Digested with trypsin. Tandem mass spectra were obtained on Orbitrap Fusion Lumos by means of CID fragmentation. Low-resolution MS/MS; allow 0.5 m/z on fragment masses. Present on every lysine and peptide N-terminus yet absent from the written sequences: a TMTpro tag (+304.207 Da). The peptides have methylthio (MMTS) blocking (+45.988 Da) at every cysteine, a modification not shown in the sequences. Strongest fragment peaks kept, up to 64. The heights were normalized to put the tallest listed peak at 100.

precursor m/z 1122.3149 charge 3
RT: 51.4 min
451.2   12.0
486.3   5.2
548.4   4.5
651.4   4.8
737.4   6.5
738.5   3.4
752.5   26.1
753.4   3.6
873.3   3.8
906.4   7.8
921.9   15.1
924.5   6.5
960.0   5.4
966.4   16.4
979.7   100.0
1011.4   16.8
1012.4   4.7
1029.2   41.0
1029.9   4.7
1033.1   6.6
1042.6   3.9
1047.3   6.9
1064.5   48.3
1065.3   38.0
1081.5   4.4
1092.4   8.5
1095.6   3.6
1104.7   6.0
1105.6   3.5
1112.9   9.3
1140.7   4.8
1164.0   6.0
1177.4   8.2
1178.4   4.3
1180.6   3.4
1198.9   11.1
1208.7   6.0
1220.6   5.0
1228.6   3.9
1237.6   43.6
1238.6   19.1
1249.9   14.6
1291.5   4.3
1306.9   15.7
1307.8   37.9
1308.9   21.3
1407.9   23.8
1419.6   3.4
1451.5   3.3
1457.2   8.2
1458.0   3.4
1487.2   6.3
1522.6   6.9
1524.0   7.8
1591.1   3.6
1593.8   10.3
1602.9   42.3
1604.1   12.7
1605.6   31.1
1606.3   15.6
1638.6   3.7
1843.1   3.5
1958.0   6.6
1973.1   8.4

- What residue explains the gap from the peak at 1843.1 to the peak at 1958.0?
  A residue mass of 115.0, that of aspartate (D), matches the observed gap of 114.9.

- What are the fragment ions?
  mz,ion
451.2,y1
548.4,b5(2+)
651.4,y3
737.4,b1
738.5,b1 M+1
752.5,y4
753.4,y4 M+1
906.4,y6-H2O
921.9,b9(2+)
924.5,y6
966.4,b20-H2O(3+)
979.7,b10(2+)
1011.4,y7
1012.4,y7 M+1
1029.2,b11(2+)
1064.5,b12(2+)
1095.6,b5
1112.9,b13(2+)
1140.7,y8
1177.4,b14(2+)
1208.7,b6
1220.6,y9-NH3
1228.6,y18(2+)
1237.6,y9
1238.6,y9 M+1
1249.9,b16(2+)
1407.9,y11
1458.0,b20(2+)
1522.6,y12
1843.1,b9
1958.0,b10

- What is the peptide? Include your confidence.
  KTASVLSKDDVAPESGDTTVK (very strong)

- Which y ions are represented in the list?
  y1, y3, y4, y6, y7, y8, y9, y11, y12 and y18.